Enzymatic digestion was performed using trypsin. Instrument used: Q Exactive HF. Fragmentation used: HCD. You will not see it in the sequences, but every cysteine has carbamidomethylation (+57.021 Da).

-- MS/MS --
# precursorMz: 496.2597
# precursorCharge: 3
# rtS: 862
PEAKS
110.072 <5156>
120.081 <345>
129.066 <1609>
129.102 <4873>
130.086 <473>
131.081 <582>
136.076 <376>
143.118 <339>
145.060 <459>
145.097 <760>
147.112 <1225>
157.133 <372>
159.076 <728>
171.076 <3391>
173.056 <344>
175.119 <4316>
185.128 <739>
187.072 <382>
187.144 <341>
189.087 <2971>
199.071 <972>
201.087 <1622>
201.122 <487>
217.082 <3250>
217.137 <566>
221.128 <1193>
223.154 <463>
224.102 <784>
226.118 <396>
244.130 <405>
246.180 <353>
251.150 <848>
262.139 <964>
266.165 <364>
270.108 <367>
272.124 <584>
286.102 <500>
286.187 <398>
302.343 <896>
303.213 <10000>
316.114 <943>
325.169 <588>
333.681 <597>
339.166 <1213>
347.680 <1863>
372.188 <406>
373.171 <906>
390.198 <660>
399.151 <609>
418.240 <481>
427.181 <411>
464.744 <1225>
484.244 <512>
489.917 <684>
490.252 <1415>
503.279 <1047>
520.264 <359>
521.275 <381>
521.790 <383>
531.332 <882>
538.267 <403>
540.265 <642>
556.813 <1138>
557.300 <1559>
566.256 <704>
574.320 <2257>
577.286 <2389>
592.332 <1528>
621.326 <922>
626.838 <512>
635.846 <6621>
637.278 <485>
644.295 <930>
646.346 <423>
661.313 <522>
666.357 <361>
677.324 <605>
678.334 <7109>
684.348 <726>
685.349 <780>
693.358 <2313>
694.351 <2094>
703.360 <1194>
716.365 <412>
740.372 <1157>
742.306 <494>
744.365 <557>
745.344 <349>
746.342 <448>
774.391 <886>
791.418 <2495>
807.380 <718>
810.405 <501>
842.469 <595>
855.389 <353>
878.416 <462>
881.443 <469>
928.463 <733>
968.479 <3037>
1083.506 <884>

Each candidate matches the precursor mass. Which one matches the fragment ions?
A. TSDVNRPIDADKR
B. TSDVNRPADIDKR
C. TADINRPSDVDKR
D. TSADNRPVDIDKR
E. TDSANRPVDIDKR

Choice E (TDSANRPVDIDKR). b and y ion matches: 6 for A, 9 for B, 4 for C, 10 for D and 12 for E.

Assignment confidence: 0.99
Assignments: {"175.12": "y1", "189.09": "a2", "199.07": "b2-18", "217.08": "b2", "266.17": "y4(2+)", "286.10": "b3-18", "286.19": "y2-17", "303.21": "y2", "418.24": "y3", "490.25": "precursor-18(3+)", "531.33": "y4", "540.27": "PVDID internal", "556.81": "y9(2+)", "592.33": "y10(2+)", "626.84": "y11-18(2+)", "635.85": "y11(2+)", "646.35": "y5", "684.35": "y12-18(2+)", "693.36": "y12(2+)", "842.47": "y7"}
Further peaks fit a co-eluting peptide: KDAELHITGGCKR, 3+, precursor 495.59. Ions: b2 244.13, y4 520.26, y5 577.29, y6 678.33, b6 694.35, y7 791.42